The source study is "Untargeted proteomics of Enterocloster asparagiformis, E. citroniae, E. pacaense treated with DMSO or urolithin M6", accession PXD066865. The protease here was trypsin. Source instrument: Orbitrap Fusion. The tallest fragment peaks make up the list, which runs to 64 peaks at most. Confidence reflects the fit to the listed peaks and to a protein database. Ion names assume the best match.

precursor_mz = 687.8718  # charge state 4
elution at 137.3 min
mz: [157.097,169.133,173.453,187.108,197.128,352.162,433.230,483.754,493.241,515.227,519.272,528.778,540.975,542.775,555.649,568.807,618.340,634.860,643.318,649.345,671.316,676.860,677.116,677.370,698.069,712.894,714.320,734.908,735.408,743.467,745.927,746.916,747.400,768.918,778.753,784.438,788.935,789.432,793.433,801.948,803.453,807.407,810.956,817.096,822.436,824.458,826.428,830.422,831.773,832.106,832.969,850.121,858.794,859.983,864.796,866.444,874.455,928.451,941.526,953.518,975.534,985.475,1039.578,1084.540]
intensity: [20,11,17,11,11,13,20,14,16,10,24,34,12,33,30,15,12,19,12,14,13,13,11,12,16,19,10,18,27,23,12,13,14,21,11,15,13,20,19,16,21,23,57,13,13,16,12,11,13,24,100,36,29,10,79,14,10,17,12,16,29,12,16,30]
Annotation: nothing assigned
Ranking: unassigned